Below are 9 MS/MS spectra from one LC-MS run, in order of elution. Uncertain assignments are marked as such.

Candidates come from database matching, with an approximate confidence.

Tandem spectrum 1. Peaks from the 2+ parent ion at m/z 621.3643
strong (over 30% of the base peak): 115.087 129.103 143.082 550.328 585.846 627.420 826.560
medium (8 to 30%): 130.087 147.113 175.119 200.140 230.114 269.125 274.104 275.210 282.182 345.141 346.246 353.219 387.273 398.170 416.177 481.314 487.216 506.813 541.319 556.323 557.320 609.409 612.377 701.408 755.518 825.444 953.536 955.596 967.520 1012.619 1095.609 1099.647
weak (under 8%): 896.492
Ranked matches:
#1 AASGEAKPK[Propionyl]AKK	probable
Modifications: propionylation on K9
Chemical formula: C54H96N16O17
Intensity explained: 87%
What each peak is: y1 at 147.11, y2 at 275.21, y3 at 346.25, y5 at 627.42, y6 at 755.52, y7 at 826.56, y8 at 955.60, y9 at 1012.62, y9^2 at 506.81, y10 at 1099.65, y10^2 at 550.33, y11^2 at 585.85, b2 at 143.08, b3 at 230.11, b5 at 416.18, b6 at 487.22, b9 at 896.49, b10 at 967.52, b11 at 1095.61, y1-H2O at 129.10, y1-NH3 at 130.09, y10-H2O^2 at 541.32, b4-H2O at 269.13, b5-H2O at 398.17, a2 at 115.09, internal AK at 200.14, internal SGE at 274.10, internal PK[Propionyl] at 282.18, internal ASGE at 345.14, internal PK[Propionyl]A at 353.22, internal AKPK[Propionyl] at 481.31

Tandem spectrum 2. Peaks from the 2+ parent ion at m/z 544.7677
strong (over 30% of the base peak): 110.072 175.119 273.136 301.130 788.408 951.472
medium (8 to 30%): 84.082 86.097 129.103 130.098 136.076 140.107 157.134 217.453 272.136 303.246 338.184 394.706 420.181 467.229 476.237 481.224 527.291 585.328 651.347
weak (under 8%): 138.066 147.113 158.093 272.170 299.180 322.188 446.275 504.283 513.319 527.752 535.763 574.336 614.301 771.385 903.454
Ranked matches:
#1 HYHK[Propionyl]EYR	probable
Modifications: propionylation on K4
Chemical formula: C50H69N15O13
Intensity explained: 70%
What each peak is: y1 at 175.12, y2 at 338.18, y3 at 467.23, y4 at 651.35, y5 at 788.41, y5^2 at 394.71, y6 at 951.47, y6^2 at 476.24, b2 at 301.13, y1-NH3 at 158.09, y5-NH3 at 771.39, b3-H2O at 420.18, a2 at 273.14, prec-H2O^2 at 535.76, internal HK[Propionyl] at 322.19, immonium H at 110.07, immonium Y at 136.08

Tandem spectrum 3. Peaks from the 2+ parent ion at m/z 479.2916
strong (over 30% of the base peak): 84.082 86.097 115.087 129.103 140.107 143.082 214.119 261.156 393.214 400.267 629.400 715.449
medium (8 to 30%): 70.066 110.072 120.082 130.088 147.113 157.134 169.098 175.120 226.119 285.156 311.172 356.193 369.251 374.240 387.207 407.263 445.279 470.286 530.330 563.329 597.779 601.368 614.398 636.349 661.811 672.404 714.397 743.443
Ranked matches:
#1 GSK[Propionyl]K[Propionyl]AINK	probable
Modifications: propionylation on K3 and propionylation on K4
Chemical formula: C42H76N12O13
Intensity explained: 39%
What each peak is: y1 at 147.11, y2 at 261.16, y3 at 374.24, y4 at 445.28, y5 at 629.40, y6^2 at 407.26, y1-H2O at 129.10, y1-NH3 at 130.09, b3-H2O at 311.17, prec-H2O^2 at 470.29, internal K[Propionyl]AI at 369.25, immonium K-NH3 at 84.08, immonium L/I at 86.10

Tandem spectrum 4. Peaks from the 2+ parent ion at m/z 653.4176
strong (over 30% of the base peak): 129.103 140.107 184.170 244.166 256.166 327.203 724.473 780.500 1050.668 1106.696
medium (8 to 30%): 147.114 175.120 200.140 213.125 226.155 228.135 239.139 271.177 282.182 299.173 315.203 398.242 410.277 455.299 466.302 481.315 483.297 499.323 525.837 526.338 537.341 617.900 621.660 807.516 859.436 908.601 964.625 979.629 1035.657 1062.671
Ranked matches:
#1 K[Propionyl]AAKPSVPKVPK	uncertain
What each peak is: y1 at 147.11, y2 at 244.17, y9 at 979.63, y10 at 1050.67, y10^2 at 525.84, b2 at 256.17, b3 at 327.20, b4 at 455.30, b10 at 1062.67, y1-H2O at 129.10, y2-H2O at 226.16, y9-H2O^2 at 481.32, b2-NH3 at 239.14, internal AAK at 271.18

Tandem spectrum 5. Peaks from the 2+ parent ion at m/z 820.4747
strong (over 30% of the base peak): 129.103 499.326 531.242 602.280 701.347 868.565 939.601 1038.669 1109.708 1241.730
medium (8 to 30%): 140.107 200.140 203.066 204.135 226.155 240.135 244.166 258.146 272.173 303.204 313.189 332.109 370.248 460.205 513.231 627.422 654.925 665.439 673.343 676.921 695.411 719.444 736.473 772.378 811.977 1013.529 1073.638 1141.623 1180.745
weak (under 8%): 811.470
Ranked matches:
#1 SDEKAAVAGK[Propionyl]KPVVGK	probable
Modifications: propionylation on K10
Chemical formula: C72H126N20O23
Intensity explained: 82%
What each peak is: y2 at 204.14, y3 at 303.20, y5 at 499.33, y6 at 627.42, y8 at 868.57, y9 at 939.60, y10 at 1038.67, y11 at 1109.71, y12 at 1180.75, y13^2 at 654.93, y14^2 at 719.44, b2 at 203.07, b3 at 332.11, b4 at 460.21, b5 at 531.24, b6 at 602.28, b7 at 701.35, b8 at 772.38, b10 at 1013.53, b11 at 1141.62, y1-H2O at 129.10, b5-H2O at 513.23, prec-H2O^2 at 811.47, internal KA at 200.14, internal KP at 226.16, internal EK-H2O at 240.14, internal EK at 258.15, internal AGK[Propionyl] at 313.19, internal GK[Propionyl]K at 370.25, prec-H2O^2 iso1 at 811.98

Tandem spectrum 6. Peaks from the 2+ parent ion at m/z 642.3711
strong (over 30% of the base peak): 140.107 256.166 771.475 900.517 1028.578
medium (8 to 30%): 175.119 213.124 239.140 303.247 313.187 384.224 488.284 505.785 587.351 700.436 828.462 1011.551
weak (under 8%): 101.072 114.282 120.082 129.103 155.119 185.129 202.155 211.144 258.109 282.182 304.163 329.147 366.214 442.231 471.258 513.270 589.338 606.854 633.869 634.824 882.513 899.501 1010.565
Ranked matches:
#1 AK[Propionyl]QEALVK[Propionyl]ER	probable
Modifications: propionylation on K2 and propionylation on K8
Chemical formula: C56H98N16O18
Intensity explained: 71%
What each peak is: y1 at 175.12, y2 at 304.16, y3 at 488.28, y4 at 587.35, y5 at 700.44, y6 at 771.48, y7 at 900.52, y8 at 1028.58, y9^2 at 606.85, b2 at 256.17, b3 at 384.22, b4 at 513.27, y3-NH3 at 471.26, y7-H2O at 882.51, y8-H2O at 1010.57, y8-NH3 at 1011.55, y8-H2O^2 at 505.79, b2-NH3 at 239.14, b3-H2O at 366.21, internal AL at 185.13, internal QE at 258.11, internal K[Propionyl]Q at 313.19, internal QEA at 329.15, internal K[Propionyl]QE at 442.23, immonium Q at 101.07

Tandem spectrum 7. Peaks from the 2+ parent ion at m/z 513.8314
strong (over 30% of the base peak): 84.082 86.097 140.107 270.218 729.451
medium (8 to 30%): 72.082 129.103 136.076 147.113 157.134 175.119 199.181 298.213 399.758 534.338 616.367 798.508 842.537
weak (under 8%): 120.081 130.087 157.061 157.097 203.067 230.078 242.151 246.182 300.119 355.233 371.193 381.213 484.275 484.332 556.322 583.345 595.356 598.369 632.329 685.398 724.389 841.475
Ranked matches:
#1 K[Propionyl]ILGK[Propionyl]EVK	probable
Modifications: propionylation on K1 and propionylation on K5
Chemical formula: C48H87N11O13
Intensity explained: 64%
What each peak is: y1 at 147.11, y2 at 246.18, y5 at 616.37, y6 at 729.45, y7 at 842.54, b2 at 298.21, y1-H2O at 129.10, y1-NH3 at 130.09, a1 at 157.13, a2 at 270.22, internal GK[Propionyl] at 242.15, internal LGK[Propionyl] at 355.23, internal GK[Propionyl]E at 371.19, internal LGK[Propionyl]E at 484.28, immonium V at 72.08, immonium K-NH3 at 84.08, immonium L/I at 86.10

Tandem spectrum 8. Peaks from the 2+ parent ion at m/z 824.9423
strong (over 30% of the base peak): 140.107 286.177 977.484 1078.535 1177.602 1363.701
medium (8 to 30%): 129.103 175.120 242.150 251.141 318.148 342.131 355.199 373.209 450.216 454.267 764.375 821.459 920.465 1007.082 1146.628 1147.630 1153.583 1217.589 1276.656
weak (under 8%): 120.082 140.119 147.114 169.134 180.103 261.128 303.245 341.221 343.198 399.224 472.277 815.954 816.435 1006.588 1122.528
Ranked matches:
#1 TK[Propionyl]SVVTGGVQSVMGSR	probable
Modifications: propionylation on K2
Chemical formula: C68H121N21O24S
Intensity explained: 55%
What each peak is: y1 at 175.12, y4 at 450.22, y7 at 764.38, y9 at 920.47, y10 at 977.48, y11 at 1078.54, y12 at 1177.60, y14 at 1363.70, b2 at 286.18, b3 at 373.21, b4 at 472.28, b3-H2O at 355.20, b4-H2O at 454.27, prec-NH3^2 at 816.44, internal SVM at 318.15

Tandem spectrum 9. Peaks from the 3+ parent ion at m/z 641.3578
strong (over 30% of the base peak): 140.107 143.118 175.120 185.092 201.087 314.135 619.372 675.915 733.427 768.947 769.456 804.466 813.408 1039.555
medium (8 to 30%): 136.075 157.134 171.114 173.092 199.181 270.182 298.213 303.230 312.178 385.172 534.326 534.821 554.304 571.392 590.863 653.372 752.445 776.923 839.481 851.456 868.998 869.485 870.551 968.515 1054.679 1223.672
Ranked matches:
#1 GLVVTDLK[Propionyl]AESVVLEHR isolated at M+1	probable
Modifications: propionylation on K8
Chemical formula: C85H145N23O27
Intensity explained: 24%
What each peak is: y1 at 175.12, y2 at 312.18, y4 at 554.30, y5 at 653.37, y6 at 752.45, y7 at 839.48, y8 at 968.52, y9 at 1039.56, y10 at 1223.67, y13^2 at 776.92, b2 at 171.11, b3 at 270.18, a2 at 143.12

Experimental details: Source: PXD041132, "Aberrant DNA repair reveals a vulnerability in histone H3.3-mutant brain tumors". Origin (species): Homo sapiens. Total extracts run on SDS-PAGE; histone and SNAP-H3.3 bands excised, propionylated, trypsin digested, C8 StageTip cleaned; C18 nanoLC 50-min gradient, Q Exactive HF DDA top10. Proteins were cut into peptides with trypsin. Fragmentation: HCD; instrument: Q Exactive HF.